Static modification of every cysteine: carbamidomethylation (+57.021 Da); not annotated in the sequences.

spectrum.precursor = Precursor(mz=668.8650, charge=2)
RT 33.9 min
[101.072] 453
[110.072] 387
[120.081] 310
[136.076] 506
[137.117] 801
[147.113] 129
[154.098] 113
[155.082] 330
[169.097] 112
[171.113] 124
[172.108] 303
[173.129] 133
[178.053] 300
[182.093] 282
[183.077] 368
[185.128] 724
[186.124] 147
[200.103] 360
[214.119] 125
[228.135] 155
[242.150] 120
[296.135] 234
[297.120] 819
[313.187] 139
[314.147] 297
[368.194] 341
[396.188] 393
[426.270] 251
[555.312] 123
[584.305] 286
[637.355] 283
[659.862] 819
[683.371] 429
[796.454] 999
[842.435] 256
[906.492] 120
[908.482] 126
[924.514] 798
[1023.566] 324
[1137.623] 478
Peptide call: QANVQIQEIQR[Label:13C(6)15N(4)]
Estimated confidence: 99%
PTMs: a heavy SILAC label on R11; Chemical formula: C49[13C]6H95N15[15N]4O19; Precursor error: +1.5 ppm; Backbone bonds with an ion: 9 of 10; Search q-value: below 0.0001; Protein: LINE-1 retrotransposable element ORF1 protein (L1RE1, Q9UN81); Precursor neutral mass: 1335.715 Da; Stretches of unproven order: Q1-A2
Assignments:
[101.072] 453 a1
[110.072] 387 n/a
[120.081] 310 n/a
[136.076] 506 n/a
[137.117] 801 n/a
[147.113] 129 n/a
[154.098] 113 n/a
[155.082] 330 n/a
[169.097] 112 n/a
[171.113] 124 n/a
[172.108] 303 a2
[173.129] 133 n/a
[178.053] 300 n/a
[182.093] 282 b2-18
[183.077] 368 b2-17
[185.128] 724 y1
[186.124] 147 internal-NV-28
[200.103] 360 b2
[214.119] 125 internal-NV
[228.135] 155 internal-VQ
[242.150] 120 internal-QI
[296.135] 234 b3-18
[297.120] 819 b3-17
[313.187] 139 y2
[314.147] 297 b3
[368.194] 341 n/a
[396.188] 393 b4-17
[426.270] 251 y3
[555.312] 123 y4
[584.305] 286 n/a
[637.355] 283 n/a
[659.862] 819 p-18^2
[683.371] 429 y5
[796.454] 999 y6
[842.435] 256 n/a
[906.492] 120 n/a
[908.482] 126 n/a
[924.514] 798 y7
[1023.566] 324 n/a
[1137.623] 478 y9

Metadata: The study looks for host proteins near annexin A3 (ANXA3) in hepatitis C virus-infected hepatoma cells, using BioID2 proximity labeling with SILAC quantification. ANXA3-BioID2 or BioID2-only cells, HCV-infected or uninfected, were biotin-labeled. Digestion protease: trypsin. Instrument: Q Exactive, HCD.